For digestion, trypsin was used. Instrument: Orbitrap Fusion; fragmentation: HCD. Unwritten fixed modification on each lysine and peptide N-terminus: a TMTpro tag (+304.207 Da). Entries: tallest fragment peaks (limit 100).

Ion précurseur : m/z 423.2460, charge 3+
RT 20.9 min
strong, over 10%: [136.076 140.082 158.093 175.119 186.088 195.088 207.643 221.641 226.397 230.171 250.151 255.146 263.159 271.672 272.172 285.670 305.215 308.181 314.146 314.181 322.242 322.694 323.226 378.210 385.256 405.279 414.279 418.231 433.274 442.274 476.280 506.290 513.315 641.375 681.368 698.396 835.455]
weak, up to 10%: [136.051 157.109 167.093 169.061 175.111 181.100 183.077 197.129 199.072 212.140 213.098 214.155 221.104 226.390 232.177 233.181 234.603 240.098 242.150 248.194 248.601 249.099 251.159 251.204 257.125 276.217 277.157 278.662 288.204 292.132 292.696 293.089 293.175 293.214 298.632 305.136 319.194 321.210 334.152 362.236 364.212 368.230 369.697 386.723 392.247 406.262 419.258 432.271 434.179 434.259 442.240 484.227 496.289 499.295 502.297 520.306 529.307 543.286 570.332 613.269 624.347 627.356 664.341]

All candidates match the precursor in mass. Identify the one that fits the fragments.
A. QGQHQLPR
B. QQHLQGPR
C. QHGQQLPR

Which one? C, QHGQQLPR.

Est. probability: 0.99
Annotated peaks:
b1	433.274
y1	175.119
y6	698.396
y2-NH3	255.146
y2	272.172
whole tag	305.215
a1	405.279
y4	513.315
y7	835.455
y5	641.375
int. HG	195.088
y6-NH3	681.368
b2^2+	285.670
int. GQQ	314.146
y1-NH3	158.093
b4^2+	378.210
int. GQ	186.088
y3	385.256
b3^2+	314.181
y7^2+	418.231
b5^2+	442.240
y5-NH3	624.347
int. QQ	257.125
int. QL	242.150
int. QL-CO	214.155
y4-NH3	496.289
b2	570.332
int. HG-CO	167.093
y3-NH3	368.230
y1-H2O	157.109
b3	627.356
b4-NH3^2+	369.697
b2-NH3^2+	277.157